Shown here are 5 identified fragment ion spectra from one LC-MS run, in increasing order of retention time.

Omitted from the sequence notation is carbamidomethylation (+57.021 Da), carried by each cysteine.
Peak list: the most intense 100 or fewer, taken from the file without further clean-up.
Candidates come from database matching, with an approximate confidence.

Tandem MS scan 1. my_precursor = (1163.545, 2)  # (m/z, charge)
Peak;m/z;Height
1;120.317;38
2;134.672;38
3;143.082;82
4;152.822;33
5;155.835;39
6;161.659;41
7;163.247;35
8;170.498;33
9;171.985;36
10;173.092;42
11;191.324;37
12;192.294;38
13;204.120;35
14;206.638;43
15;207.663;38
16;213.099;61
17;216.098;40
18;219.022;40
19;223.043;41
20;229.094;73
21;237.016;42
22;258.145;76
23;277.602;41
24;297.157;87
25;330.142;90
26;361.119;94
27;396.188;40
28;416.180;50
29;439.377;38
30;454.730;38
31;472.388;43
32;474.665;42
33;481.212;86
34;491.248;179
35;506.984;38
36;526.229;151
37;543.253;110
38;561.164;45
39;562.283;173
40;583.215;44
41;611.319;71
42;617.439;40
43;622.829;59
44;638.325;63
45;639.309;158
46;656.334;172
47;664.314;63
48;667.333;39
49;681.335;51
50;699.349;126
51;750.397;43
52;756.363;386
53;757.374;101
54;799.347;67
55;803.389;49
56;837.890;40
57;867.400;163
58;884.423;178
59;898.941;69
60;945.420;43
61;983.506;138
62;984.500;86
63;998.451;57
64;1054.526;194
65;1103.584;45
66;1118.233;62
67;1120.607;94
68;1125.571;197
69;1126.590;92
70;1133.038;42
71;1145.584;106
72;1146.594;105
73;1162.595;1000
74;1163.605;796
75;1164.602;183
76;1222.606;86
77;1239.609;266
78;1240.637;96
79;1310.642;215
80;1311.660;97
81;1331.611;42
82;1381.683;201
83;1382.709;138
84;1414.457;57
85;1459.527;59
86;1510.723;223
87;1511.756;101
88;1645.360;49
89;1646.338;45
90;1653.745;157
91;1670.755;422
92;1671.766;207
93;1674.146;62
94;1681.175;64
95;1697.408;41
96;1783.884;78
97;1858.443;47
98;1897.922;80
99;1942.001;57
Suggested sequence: AAATNNLCEAANAAVQGHASQEK
ID confidence: confident
Fragment ions: 1670.755 -> y(16), 756.363 -> y(7), 1239.609 -> y(12), 1510.723 -> y(15), 1310.642 -> y(13), 1671.766 -> y(16) M+1, 1381.683 -> y(14), 1125.571 -> y(11), 1054.526 -> y(10), 491.248 -> y(4), 884.423 -> y(8), 562.283 -> y(5), 656.334 -> b(7), 867.400 -> y(8)-NH3, 639.309 -> b(7)-NH3, 1653.745 -> y(16)-NH3, 526.229 -> b(6)-NH3, 983.506 -> y(9), 699.349 -> y(6), 543.253 -> b(6), 361.119 -> int(CEA), 330.142 -> int(TNN), 297.157 -> b(4)-H2O, 143.082 -> b(2), 258.145 -> y(2)-H2O, 229.094 -> int(NN), 799.347 -> b(8)-NH3, 638.325 -> b(7)-H2O, 998.451 -> b(10)-H2O, 681.335 -> y(6)-H2O, 416.180 -> int(ASQE), 945.420 -> b(9), 173.092 -> int(AT), 216.098 -> int(TN)

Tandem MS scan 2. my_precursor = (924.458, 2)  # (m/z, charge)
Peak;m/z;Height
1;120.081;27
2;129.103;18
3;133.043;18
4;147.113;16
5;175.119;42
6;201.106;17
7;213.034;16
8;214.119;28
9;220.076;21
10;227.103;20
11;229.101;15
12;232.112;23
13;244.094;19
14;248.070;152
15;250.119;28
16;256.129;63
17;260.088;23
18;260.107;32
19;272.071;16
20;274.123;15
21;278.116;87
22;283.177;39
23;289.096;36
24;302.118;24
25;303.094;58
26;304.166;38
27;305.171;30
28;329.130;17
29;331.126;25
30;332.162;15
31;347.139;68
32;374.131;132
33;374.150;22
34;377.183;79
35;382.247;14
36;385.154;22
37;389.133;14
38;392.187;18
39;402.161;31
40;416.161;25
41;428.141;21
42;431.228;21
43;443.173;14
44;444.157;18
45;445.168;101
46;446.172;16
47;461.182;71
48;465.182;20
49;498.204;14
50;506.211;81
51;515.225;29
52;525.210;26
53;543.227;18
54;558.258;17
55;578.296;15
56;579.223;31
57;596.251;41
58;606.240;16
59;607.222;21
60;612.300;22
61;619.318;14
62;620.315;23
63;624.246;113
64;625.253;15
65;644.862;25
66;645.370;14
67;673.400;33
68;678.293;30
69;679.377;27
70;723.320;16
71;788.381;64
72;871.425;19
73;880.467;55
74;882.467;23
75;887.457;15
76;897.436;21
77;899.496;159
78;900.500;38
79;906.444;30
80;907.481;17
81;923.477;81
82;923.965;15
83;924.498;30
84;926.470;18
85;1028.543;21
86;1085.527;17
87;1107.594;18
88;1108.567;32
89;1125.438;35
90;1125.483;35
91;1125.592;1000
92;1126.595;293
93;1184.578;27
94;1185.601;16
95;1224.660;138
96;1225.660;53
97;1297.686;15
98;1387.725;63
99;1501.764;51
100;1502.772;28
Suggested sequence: SCVNYVPEPENSALLR
ID confidence: probable
Fragment ions: 1125.592 -> y(10), 1126.595 -> y(10) M+1, 899.496 -> y(8), 248.070 -> b(2), 1224.660 -> y(11), 624.246 -> b(5), 278.116 -> int(NY), 377.183 -> int(VNY), 461.182 -> b(4), 347.139 -> b(3), 1387.725 -> y(12), 1225.660 -> y(11) M+1, 1501.764 -> y(13), 175.119 -> y(1), 596.251 -> a(5), 900.500 -> y(8) M+1, 673.400 -> y(6), 1108.567 -> y(10)-NH3, 260.107 -> int(CV), 402.161 -> int(ENSA), 1502.772 -> y(13) M+1, 250.119 -> int(NY-CO), 214.119 -> int(VN), 331.126 -> int(ENS), 232.112 -> int(CV-CO), 882.467 -> y(8)-NH3, 374.150 -> int(CVN), 612.300 -> int(PENSAL), 607.222 -> b(5)-NH3, 1028.543 -> y(9), 220.076 -> a(2), 227.103 -> int(PE), 244.094 -> int(EN), 444.157 -> b(4)-NH3, 133.043 -> immonium C(cam), 329.130 -> b(3)-H2O, 606.240 -> b(5)-H2O, 723.320 -> b(6), 625.253 -> b(5) M+1, 443.173 -> b(4)-H2O

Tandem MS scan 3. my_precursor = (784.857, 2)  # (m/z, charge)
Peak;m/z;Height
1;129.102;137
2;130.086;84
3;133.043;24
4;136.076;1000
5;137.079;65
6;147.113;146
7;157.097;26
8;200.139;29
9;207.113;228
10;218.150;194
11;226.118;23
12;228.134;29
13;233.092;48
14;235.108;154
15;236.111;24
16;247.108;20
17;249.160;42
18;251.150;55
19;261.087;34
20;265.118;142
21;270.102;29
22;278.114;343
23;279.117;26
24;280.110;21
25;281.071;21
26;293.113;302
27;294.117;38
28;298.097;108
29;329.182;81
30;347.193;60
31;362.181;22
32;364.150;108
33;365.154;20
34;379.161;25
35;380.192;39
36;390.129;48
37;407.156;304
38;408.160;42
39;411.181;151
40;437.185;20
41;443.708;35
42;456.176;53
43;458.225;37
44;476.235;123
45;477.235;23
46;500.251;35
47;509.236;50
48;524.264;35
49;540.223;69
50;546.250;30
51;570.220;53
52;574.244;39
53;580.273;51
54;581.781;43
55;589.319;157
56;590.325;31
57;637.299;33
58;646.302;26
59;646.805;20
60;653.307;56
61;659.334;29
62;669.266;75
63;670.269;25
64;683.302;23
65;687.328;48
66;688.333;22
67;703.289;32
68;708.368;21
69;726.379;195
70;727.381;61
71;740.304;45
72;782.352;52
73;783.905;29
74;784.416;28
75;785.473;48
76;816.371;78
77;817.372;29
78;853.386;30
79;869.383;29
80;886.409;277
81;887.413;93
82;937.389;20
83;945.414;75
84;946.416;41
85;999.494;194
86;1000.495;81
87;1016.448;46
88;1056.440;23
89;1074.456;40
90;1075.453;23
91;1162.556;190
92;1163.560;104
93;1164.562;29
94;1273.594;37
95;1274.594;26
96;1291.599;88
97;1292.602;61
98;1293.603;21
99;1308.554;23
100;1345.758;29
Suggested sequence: (+43.01)-AYEYLCHLEEAK
ID confidence: confident
Fragment ions: 136.076 -> immonium Y, 278.114 -> b(2), 407.156 -> b(3), 293.113 -> int(YE), 886.409 -> y(7), 726.379 -> y(6), 218.150 -> y(2), 999.494 -> y(8), 1162.556 -> y(9), 589.319 -> y(5), 411.181 -> int(LCH), 147.113 -> y(1), 265.118 -> int(YE-CO), 129.102 -> y(1)-H2O, 476.235 -> y(4), 298.097 -> int(CH), 1163.560 -> y(9) M+1, 887.413 -> y(7) M+1, 1291.599 -> y(10), 130.086 -> y(1)-NH3, 329.182 -> y(3)-H2O, 1000.495 -> y(8) M+1, 540.223 -> int(CHLE), 137.079 -> immonium Y M+1, 727.381 -> y(6) M+1, 1292.602 -> y(10) M+1, 347.193 -> y(3), 251.150 -> int(HL), 570.220 -> b(4), 456.176 -> int(YEY), 509.236 -> int(HLEE), 581.781 -> y(9)^2, 408.160 -> b(3) M+1, 380.192 -> int(HLE), 574.244 -> int(YLCH), 294.117 -> int(YE) M+1, 458.225 -> y(4)-H2O, 1273.594 -> y(10)-H2O, 524.264 -> int(LCHL), 443.708 -> y(7)^2, 500.251 -> y(8)^2, 637.299 -> y(10)-H2O^2, 590.325 -> y(5) M+1, 1164.562 -> y(9) M+2, 270.102 -> int(CH-CO), 200.139 -> y(2)-H2O, 869.383 -> y(7)-NH3, 1274.594 -> y(10)-H2O M+1, 279.117 -> b(2) M+1, 646.302 -> y(10)^2, 379.161 -> a(3), 133.043 -> immonium C(cam), 477.235 -> y(4) M+1, 683.302 -> b(5), 362.181 -> int(HLE-H2O), 708.368 -> y(6)-H2O, 1293.603 -> y(10) M+2, 437.185 -> int(YLC), 646.805 -> y(10)^2 M+1

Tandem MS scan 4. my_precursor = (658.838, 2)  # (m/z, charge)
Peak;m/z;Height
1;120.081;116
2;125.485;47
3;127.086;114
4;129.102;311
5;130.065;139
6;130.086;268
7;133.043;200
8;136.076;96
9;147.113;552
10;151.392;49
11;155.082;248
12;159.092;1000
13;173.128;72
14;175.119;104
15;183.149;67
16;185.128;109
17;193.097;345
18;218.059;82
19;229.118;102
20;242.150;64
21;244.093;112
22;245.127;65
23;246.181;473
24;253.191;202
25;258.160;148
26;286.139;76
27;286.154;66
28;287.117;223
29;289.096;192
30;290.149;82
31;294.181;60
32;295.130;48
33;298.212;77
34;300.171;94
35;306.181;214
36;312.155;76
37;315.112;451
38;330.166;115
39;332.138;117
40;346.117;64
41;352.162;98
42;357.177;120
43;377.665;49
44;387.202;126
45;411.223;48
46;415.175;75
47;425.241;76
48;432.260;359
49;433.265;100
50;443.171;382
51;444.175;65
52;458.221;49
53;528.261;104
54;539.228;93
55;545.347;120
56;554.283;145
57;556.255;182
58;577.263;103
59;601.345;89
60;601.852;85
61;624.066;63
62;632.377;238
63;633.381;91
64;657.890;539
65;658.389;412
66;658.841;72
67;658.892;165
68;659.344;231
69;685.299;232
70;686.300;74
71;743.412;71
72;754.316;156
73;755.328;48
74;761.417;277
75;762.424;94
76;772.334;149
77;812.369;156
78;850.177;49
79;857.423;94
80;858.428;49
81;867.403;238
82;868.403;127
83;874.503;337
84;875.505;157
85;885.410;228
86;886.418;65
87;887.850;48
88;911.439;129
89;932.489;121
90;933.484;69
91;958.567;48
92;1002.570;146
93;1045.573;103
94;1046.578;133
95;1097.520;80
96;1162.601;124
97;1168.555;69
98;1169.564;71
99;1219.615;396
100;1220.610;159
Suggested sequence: PGCQLESLWVK
ID confidence: confident
Fragment ions: 159.092 -> immonium W, 147.113 -> y(1), 246.181 -> y(2), 315.112 -> b(3), 1219.615 -> y(10), 443.171 -> b(4), 432.260 -> y(3), 874.503 -> y(7), 129.102 -> y(1)-H2O, 761.417 -> y(6), 130.086 -> y(1)-NH3, 155.082 -> b(2), 867.403 -> b(8)-H2O, 632.377 -> y(5), 685.299 -> b(6), 885.410 -> b(8), 287.117 -> a(3), 133.043 -> immonium C(cam), 289.096 -> int(CQ), 556.255 -> b(5), 1220.610 -> y(10) M+1, 875.505 -> y(7) M+1, 754.316 -> b(7)-H2O, 772.334 -> b(7), 258.160 -> int(WV-CO), 1002.570 -> y(8), 868.403 -> b(8)-H2O M+1, 387.202 -> int(SLW), 1162.601 -> y(9), 545.347 -> y(4), 330.166 -> int(LES), 127.086 -> a(2), 528.261 -> a(5), 433.265 -> y(3) M+1, 762.424 -> y(6) M+1, 300.171 -> int(LW), 857.423 -> a(8), 539.228 -> b(5)-NH3, 633.381 -> y(5) M+1, 218.059 -> int(GC), 312.155 -> int(LES-H2O), 415.175 -> a(4), 686.300 -> b(6) M+1, 658.841 -> prec^2, 743.412 -> y(6)-H2O, 286.154 -> int(WV), 886.418 -> b(8) M+1, 444.175 -> b(4) M+1, 346.117 -> int(GCQ), 242.150 -> int(QL), 458.221 -> int(QLES), 858.428 -> a(8) M+1

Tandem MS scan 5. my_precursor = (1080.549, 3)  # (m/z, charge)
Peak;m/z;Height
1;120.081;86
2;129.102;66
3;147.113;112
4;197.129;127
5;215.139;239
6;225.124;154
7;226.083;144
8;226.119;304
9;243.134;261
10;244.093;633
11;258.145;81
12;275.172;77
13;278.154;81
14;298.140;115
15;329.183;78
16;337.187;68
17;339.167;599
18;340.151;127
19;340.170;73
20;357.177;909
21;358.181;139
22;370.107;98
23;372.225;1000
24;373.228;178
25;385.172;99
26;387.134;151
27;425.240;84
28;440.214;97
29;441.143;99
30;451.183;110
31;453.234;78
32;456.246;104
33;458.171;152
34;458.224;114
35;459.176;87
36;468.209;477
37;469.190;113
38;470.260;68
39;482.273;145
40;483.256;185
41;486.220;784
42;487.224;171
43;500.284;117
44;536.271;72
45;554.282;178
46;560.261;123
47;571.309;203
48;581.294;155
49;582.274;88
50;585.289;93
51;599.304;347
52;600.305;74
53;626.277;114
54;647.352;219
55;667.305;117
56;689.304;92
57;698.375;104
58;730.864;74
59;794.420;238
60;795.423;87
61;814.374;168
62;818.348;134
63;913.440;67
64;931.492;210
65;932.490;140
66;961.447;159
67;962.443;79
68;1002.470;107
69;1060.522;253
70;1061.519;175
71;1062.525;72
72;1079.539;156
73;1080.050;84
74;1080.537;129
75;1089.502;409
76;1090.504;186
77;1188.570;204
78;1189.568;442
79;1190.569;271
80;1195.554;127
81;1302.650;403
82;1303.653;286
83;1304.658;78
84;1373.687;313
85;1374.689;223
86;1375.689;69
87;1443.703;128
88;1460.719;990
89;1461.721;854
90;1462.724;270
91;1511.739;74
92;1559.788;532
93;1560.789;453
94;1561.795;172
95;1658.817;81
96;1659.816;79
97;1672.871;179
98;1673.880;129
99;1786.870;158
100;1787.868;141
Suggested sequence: (+42.01)-NSDPEQLKKELNELVSAIEEHFFQPQK
ID confidence: confident
Fragment ions: 372.225 -> y(3), 1460.719 -> y(12), 357.177 -> int(ELN), 1461.721 -> y(12) M+1, 486.220 -> int(ELNE), 244.093 -> b(2), 339.167 -> int(ELN-H2O), 1559.788 -> y(13), 1560.789 -> y(13) M+1, 1189.568 -> y(9), 1302.650 -> y(10), 1373.687 -> y(11), 1303.653 -> y(10) M+1, 1190.569 -> y(9) M+1, 1462.724 -> y(12) M+2, 1060.522 -> y(8), 794.420 -> y(6), 1374.689 -> y(11) M+1, 647.352 -> y(5), 483.256 -> y(4)-NH3, 1672.871 -> y(14), 373.228 -> y(3) M+1, 1061.519 -> y(8) M+1, 1561.795 -> y(13) M+2, 487.224 -> int(ELNE) M+1, 482.273 -> y(4)-H2O, 226.083 -> b(2)-H2O, 358.181 -> int(ELN) M+1, 1673.880 -> y(14) M+1, 1443.703 -> y(12)-NH3, 560.261 -> int(HFFQ), 500.284 -> y(4), 147.113 -> y(1), 456.246 -> int(NELV), 795.423 -> y(6) M+1, 120.081 -> immonium F, 258.145 -> y(2)-NH3, 1304.658 -> y(10) M+2, 275.172 -> y(2), 730.864 -> y(12)^2, 340.170 -> int(ELN-H2O) M+1, 1062.525 -> y(8) M+2, 1375.689 -> y(11) M+2, 470.260 -> int(LNEL), 129.102 -> y(1)-H2O

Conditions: The origin of the sample is Homo sapiens. Conditions of this sample: clinical group: histologically normal; time: adult; material: monocytes; extract: basic reversed-phase peptide fractionation; method: basic reversed-phase fractionation, LTQ Orbitrap Elite; fraction: 02. These are HCD spectra.